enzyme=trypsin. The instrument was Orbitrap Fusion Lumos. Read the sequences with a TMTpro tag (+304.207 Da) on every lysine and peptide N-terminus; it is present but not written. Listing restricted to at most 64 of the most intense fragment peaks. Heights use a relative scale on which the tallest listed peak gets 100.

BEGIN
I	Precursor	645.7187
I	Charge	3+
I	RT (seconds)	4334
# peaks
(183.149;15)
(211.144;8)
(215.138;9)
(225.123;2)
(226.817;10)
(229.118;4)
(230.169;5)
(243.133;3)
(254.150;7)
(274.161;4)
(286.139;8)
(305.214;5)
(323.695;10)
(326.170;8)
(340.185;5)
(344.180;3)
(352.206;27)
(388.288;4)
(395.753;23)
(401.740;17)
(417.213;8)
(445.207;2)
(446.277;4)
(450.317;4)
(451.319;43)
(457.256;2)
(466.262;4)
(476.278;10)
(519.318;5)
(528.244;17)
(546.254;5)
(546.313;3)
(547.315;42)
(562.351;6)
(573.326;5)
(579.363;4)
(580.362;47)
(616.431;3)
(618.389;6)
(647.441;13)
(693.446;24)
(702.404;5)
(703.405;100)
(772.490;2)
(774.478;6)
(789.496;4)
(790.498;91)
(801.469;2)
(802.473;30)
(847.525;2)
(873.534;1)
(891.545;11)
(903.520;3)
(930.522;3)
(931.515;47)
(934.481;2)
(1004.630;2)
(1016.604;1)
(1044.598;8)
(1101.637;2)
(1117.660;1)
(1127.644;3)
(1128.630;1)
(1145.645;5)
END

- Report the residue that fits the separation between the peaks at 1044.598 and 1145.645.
  Spacing 101.047 -> threonine (T), residue mass 101.048.

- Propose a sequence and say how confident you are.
  1. GNAVGVELTPLEK	0.99

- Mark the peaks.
  183.149: int. PL-CO
211.144: int. PL
215.138: int. LT
225.123: int. EL-H2O
229.118: int. VE
243.133: int. EL
286.139: int. GVE
305.214: tag ion
326.170: int. ELT-H2O
340.185: int. PLE
344.180: int. ELT
395.753: y4^2+
446.277: y5^2+
451.319: y1
476.278: b2
519.318: a3
547.315: b3
562.351: y2-H2O
580.362: y2
693.446: y3
703.405: b5
772.490: y4-H2O
774.478: a6
790.498: y4
802.473: b6
873.534: y5-H2O
891.545: y5
903.520: a7
931.515: b7
1004.630: y6
1016.604: a8
1044.598: b8
1117.660: a9
1127.644: b9-H2O
1128.630: b9-NH3
1145.645: b9

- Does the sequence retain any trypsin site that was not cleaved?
  Count: 0.

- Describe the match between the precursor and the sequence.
  The expected m/z is 645.7184, making the error +0.5 ppm.

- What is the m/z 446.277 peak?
  What appears at m/z 446.277 is y5^2+, namely the last 5 residues (TPLEK), charge 2+.

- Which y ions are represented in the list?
  y1, y2, y3, y4, y5 and y6.